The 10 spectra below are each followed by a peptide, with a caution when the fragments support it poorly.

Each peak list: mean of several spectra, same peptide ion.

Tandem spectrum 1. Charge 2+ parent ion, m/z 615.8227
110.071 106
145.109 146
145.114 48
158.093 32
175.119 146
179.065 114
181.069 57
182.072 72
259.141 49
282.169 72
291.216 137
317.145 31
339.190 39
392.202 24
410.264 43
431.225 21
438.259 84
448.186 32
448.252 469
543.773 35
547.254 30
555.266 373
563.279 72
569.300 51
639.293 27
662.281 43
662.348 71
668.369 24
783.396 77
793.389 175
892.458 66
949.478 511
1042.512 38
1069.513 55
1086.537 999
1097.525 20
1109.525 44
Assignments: 175.12 is y1, 448.25 is y4, 563.28 is y5, 662.35 is y6, 793.39 is y7, 892.46 is y8, 949.48 is y9, 282.17 is b1, 339.19 is b2, 438.26 is b3, 569.30 is b4, 668.37 is b5, 783.40 is b6, 392.20 is b6²⁺, 158.09 is y1-NH3, 259.14 is y2-NH3, 431.23 is y4-NH3, 410.26 is a3, 110.07 is imm. H, 145.11 is intact tag
Sequences that fit:
1) (+144.10)-HGVMVDATTR (prob. 99%)
Cleavages seen: 7 of 9

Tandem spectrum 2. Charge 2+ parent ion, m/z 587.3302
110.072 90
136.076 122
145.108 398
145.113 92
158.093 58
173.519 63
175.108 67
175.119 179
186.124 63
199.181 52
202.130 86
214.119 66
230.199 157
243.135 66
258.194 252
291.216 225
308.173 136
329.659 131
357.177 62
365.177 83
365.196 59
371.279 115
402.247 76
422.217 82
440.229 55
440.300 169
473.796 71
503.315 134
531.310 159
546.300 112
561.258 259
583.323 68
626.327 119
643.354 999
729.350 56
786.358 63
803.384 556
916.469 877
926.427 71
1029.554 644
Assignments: 175.12 is y1, 402.25 is y4, 546.30 is y6, 643.35 is y7, 803.38 is y8, 916.47 is y9, 258.19 is b1, 371.28 is b2, 531.31 is b3, 158.09 is y1-NH3, 626.33 is y7-NH3, 786.36 is y8-NH3, 230.20 is a1, 503.32 is a3, 145.11 is intact tag
Sequences that fit:
1) (+144.10)-ILC(+57.02)PGSGLGR (prob. 99%)
Cleavages seen: 6 of 9

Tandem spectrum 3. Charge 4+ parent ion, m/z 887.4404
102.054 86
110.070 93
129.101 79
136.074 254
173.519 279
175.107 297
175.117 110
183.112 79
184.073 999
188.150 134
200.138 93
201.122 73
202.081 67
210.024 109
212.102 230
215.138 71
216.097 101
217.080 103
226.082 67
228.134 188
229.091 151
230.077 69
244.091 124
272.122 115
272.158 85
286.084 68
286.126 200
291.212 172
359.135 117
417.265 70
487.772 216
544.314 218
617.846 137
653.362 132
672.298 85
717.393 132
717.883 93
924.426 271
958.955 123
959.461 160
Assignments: 175.12 is y1, 672.30 is y17³⁺, 487.77 is b6²⁺, 544.31 is b7²⁺, 617.85 is b8²⁺, 653.36 is b9²⁺, 717.39 is b10²⁺, 958.96 is y17-H3PO4²⁺, 102.05 is imm. E, 959.46 is y17-H3PO4²⁺ iso1
Sequences that fit:
1) (+144.10)-K(+144.10)EELGELFAQVPSMGEEGGDADLS(+79.97)IEK(+144.10)R (prob. 80%)
2) (+144.10)-K(+144.10)EELGELFAQVPS(+79.97)MGEEGGDADLSIEK(+144.10)R (prob. 10%)
Same sequence; the site is what is uncertain.

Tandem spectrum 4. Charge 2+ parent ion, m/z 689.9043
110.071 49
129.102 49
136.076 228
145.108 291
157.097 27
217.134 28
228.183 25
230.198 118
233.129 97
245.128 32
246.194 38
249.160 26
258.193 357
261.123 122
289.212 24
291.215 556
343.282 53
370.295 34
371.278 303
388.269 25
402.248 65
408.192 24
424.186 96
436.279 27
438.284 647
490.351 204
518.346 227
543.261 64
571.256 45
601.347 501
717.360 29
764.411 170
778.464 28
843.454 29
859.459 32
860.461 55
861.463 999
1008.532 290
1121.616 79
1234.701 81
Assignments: 291.22 is y1, 438.28 is y2, 601.35 is y3, 764.41 is y4, 861.46 is y5, 1008.53 is y6, 1121.62 is y7, 258.19 is b1, 371.28 is b2, 518.35 is b3, 778.46 is b5, 230.20 is a1, 343.28 is a2, 490.35 is a3, 217.13 is internal FP-CO, 233.13 is internal PY-CO, 245.13 is internal FP, 261.12 is internal PY, 408.19 is internal FPY, 424.19 is internal PYY, 571.26 is internal FPYY, 136.08 is imm. Y, 145.11 is intact tag
Sequences that fit:
1) (+144.10)-LIFPYYFK(+144.10) (prob. 99%)
Cleavages seen: 7 of 7

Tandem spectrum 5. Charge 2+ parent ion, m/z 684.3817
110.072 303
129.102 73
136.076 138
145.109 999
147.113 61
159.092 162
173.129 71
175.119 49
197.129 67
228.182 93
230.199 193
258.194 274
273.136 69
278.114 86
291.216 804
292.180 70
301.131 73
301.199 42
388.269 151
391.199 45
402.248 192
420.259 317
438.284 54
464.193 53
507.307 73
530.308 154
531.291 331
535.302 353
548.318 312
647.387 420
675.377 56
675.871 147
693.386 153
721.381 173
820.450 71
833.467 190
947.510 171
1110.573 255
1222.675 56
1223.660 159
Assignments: 291.22 is y1, 420.26 is y2, 548.32 is y3, 647.39 is y4, 833.47 is y5, 947.51 is y6, 1110.57 is y7, 258.19 is b1, 535.30 is b3, 721.38 is b4, 820.45 is b5, 402.25 is y2-H2O, 530.31 is y3-H2O, 531.29 is y3-NH3, 230.20 is a1, 507.31 is a3, 693.39 is a4, 675.38 is prec-H2O²⁺, 675.87 is prec-NH3²⁺, 273.14 is internal NW-CO, 278.11 is internal YN, 301.13 is internal NW, 464.19 is internal YNW, 136.08 is imm. Y, 159.09 is imm. W, 145.11 is intact tag
Sequences that fit:
1) (+144.10)-IYNWVQEK(+144.10) (prob. 99%)
Cleavages seen: 7 of 7

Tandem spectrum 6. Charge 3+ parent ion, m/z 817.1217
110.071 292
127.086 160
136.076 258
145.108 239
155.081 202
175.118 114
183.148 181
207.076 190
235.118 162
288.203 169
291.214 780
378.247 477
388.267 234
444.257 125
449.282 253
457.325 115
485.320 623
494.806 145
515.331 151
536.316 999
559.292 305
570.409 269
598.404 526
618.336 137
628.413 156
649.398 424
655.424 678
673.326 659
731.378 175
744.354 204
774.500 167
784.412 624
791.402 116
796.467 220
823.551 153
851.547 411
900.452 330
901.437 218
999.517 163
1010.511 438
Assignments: 175.12 is y1, 784.41 is y7, 1010.51 is y9, 731.38 is y14²⁺, 485.32 is b3, 598.40 is b4, 655.42 is b5, 851.55 is b7, 494.81 is b8²⁺, 791.40 is y15-NH3²⁺, 457.33 is a3, 570.41 is a4, 823.55 is a7, 110.07 is imm. H, 145.11 is intact tag
Sequences that fit:
1) (+144.10)-IINLGPVHPGPLSPEPQPMGVR (prob. 90%)
Cleavages seen: 8 of 21

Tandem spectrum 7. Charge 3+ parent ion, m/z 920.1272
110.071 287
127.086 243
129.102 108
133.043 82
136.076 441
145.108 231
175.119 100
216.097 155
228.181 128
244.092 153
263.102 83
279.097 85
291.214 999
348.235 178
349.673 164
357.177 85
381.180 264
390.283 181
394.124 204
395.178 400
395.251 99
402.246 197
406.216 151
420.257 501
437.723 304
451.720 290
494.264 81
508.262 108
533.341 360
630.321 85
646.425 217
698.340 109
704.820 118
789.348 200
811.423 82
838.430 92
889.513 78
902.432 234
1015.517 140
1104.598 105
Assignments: 291.21 is y1, 420.26 is y2, 533.34 is y3, 646.43 is y4, 889.51 is y6, 1104.60 is y8, 395.25 is b2, 789.35 is b5, 395.18 is b5²⁺, 902.43 is b6, 451.72 is b6²⁺, 1015.52 is b7, 508.26 is b7²⁺, 704.82 is b10²⁺, 402.25 is y2-H2O, 838.43 is b6-CH4SO, 216.10 is internal NT, 244.09 is internal NE, 263.10 is internal DF, 279.10 is internal YD, 357.18 is internal NEL, 394.12 is internal YDD, 110.07 is imm. H, 133.04 is imm. C(cam), 136.08 is imm. Y, 145.11 is intact tag
Sequences that fit:
1) (+144.10)-LHM(+15.99)SC(+57.02)IIYDDFVNTNELIEK(+144.10) (prob. 99%)
Cleavages seen: 11 of 19

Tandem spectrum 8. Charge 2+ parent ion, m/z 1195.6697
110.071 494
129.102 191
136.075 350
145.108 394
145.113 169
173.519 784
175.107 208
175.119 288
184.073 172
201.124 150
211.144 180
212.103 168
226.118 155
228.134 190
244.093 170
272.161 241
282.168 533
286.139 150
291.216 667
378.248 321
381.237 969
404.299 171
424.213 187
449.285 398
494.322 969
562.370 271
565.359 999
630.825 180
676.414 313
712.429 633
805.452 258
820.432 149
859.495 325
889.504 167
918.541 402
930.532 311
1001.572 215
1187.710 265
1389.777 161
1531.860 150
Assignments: 291.22 is y1, 378.25 is y2, 449.29 is y3, 562.37 is y4, 676.41 is y5, 805.45 is y6, 918.54 is y7, 1187.71 is y10, 1389.78 is y12, 1531.86 is y14, 282.17 is b1, 381.24 is b2, 494.32 is b3, 565.36 is b4, 712.43 is b5, 859.50 is b6, 930.53 is b7, 1001.57 is b8, 630.83 is b11²⁺, 228.13 is internal NL, 244.09 is internal EN, 272.16 is internal LAS, 286.14 is internal DGI, 110.07 is imm. H, 145.11 is intact tag
Sequences that fit:
1) (+144.10)-HVLAFFAASDGIVLENLASK(+144.10) (prob. 99%)
Cleavages seen: 17 of 19

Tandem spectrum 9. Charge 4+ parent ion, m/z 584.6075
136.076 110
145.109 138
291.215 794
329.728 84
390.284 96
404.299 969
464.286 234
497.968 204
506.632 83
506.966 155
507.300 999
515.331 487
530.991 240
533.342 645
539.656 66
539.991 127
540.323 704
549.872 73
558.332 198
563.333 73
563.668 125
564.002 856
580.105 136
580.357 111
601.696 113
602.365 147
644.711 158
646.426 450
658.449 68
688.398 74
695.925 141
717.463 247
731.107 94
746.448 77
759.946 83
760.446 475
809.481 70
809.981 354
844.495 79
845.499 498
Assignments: 291.22 is y1, 404.30 is y2, 533.34 is y3, 646.43 is y4, 717.46 is y5, 658.45 is b3, 329.73 is b3²⁺, 549.87 is b6²⁺, 695.93 is b8²⁺, 464.29 is b8³⁺, 760.45 is b9²⁺, 507.30 is b9³⁺, 809.98 is b10²⁺, 540.32 is b10³⁺, 845.50 is b11²⁺, 564.00 is b11³⁺, 601.70 is b12³⁺, 644.71 is b13³⁺, 515.33 is y3-H2O, 580.11 is prec-H2O⁴⁺, 580.36 is prec-NH3⁴⁺, 136.08 is imm. Y, 145.11 is intact tag
Sequences that fit:
1) (+144.10)-LQK(+144.10)PAK(+144.10)YEEVALEIK(+144.10) (prob. 99%)
Cleavages seen: 9 of 14

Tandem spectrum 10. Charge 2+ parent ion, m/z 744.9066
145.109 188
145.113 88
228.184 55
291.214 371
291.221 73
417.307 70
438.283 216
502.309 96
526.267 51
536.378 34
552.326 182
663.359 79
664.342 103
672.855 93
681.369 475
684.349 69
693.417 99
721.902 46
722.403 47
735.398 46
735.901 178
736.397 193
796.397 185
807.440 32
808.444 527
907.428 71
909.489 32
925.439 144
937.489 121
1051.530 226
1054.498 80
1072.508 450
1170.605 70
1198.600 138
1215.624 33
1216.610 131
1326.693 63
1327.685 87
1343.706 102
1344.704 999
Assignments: 291.21 is y1, 438.28 is y2, 552.33 is y3, 681.37 is y4, 796.40 is y5, 925.44 is y6, 1072.51 is y7, 417.31 is b1, 693.42 is b3, 808.44 is b4, 937.49 is b5, 1051.53 is b6, 526.27 is b6²⁺, 1198.60 is b7, 663.36 is y4-H2O, 664.34 is y4-NH3, 907.43 is y6-H2O, 1054.50 is y7-H2O, 536.38 is a2, 909.49 is a5, 1170.61 is a7, 735.90 is prec-H2O²⁺, 736.40 is prec-NH3²⁺, 145.11 is intact tag
Sequences that fit:
1) (+144.10)-K(+144.10)FEDENFK(+144.10) (prob. 99%)
Cleavages seen: 7 of 7

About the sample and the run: The sample was sourced from Plasmodium falciparum. Fragmented using HCD.